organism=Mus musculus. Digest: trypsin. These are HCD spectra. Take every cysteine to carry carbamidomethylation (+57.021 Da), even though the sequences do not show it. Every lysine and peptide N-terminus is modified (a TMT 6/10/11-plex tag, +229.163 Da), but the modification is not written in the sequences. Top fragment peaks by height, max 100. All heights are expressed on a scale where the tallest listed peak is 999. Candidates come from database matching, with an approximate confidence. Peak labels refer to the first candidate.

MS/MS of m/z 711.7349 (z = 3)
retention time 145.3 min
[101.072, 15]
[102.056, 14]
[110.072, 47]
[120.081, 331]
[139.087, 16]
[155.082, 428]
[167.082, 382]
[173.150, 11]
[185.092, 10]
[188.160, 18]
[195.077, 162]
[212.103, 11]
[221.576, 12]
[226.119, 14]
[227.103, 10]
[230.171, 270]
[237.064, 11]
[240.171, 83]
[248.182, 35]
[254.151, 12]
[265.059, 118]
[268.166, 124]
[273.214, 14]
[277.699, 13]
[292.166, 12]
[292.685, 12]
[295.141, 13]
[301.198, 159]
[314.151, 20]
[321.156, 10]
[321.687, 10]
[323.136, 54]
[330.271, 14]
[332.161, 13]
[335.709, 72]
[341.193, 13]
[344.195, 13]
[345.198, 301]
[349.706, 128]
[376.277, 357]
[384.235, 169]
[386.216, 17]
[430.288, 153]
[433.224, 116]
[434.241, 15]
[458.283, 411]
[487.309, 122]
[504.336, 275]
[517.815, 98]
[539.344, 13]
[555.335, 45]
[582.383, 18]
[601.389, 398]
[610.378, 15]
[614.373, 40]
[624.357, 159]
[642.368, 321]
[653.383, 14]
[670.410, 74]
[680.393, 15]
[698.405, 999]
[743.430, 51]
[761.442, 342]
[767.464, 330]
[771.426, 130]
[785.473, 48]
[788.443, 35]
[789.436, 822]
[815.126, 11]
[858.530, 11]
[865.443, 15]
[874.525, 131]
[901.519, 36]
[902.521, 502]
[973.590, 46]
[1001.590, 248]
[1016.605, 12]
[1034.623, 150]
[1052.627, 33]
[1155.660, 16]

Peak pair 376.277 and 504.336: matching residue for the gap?
The interval measures 128.059 and matches glutamine (Q), residue mass 128.059.

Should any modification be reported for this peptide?
Yep: phosphorylation on S12.

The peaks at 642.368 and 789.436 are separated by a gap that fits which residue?
The match is phenylalanine (F): gap 147.068, residue mass 147.068.

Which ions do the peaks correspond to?
| m/z | ion |
|---|---|
| 789.436 | b5 |
| 902.521 | b6 |
| 155.082 | internal-PG |
| 458.283 | b2 |
| 601.389 | y3 |
| 167.082 | internal-PS-H2O |
| 376.277 | y1 |
| 761.442 | a5 |
| 120.081 | immonium F |
| 767.464 | y5-H3PO4 |
| 642.368 | b4 |
| 345.198 | b1 |
| 504.336 | y2 |
| 230.171 | tag ion |
| 1001.590 | b7 |
| 384.235 | y5-H3PO4++ |
| 624.357 | b4-H2O |
| 301.198 | y3++ |
| 430.288 | a2 |
| 1034.623 | y8-H3PO4 |
| 874.525 | a6 |
| 771.426 | b5-H2O |
| 268.166 | internal-PGL |
| 487.309 | y2-NH3 |
| 265.059 | internal-PS[Phospho] |
| 433.224 | y5++ |
| 517.815 | y8-H3PO4++ |
| 670.410 | y4-H3PO4 |
| 335.709 | y4-H3PO4++ |
| 973.590 | a7 |
| 555.335 | b3 |
| 614.373 | a4 |
| 314.151 | internal-PSF-H2O |
| 1155.660 | b9 |
| 101.072 | immonium Q |
| 865.443 | y5 |
| 226.119 | internal-PQ |
| 332.161 | internal-PSF |
| 292.685 | y3-NH3++ |
| 254.151 | internal-VPG |
| 237.064 | internal-PS[Phospho]-CO |
| 185.092 | internal-PS |

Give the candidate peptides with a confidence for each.
DLPSFLVPGLPS[Phospho]PQK
Confidence: secure, 99%